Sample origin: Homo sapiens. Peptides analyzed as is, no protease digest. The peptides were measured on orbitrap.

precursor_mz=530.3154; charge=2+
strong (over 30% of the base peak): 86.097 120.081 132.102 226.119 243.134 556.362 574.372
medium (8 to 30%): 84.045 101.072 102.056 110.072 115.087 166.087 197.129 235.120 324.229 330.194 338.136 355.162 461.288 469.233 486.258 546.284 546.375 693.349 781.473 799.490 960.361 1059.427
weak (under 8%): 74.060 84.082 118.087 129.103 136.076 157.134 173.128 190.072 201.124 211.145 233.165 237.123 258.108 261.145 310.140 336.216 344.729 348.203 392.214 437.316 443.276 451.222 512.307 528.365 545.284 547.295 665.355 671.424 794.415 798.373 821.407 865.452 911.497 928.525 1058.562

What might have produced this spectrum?
1. HPLILPQEL	0.99

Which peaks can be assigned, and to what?
- 132.102: y_1
- 261.145: y_2
- 486.258: y_4
- 235.120: b_2
- 348.203: b_3
- 461.288: b_4
- 574.372: b_5
- 671.424: b_6
- 336.216: b_6^2
- 799.490: b_7
- 928.525: b_8
- 243.134: y_2-H2O
- 469.233: y_4-NH3
- 330.194: b_3-H2O
- 443.276: b_4-H2O
- 556.362: b_5-H2O
- 781.473: b_7-H2O
- 911.497: b_8-NH3
- 546.375: a_5
- 211.145: internal-PL
- 226.119: internal-PQ
- 258.108: internal-QE
- 324.229: internal-PLI
- 355.162: internal-PQE
- 437.316: internal-PLIL
- 84.045: Imm-E-H2O
- 86.097: Imm-L/I
- 101.072: Imm-Q
- 102.056: Imm-E
- 110.072: Imm-H

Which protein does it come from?
8-oxo-dGDP phosphatase NUDT18 (NUDT18, Q6ZVK8), residues 175 to 183.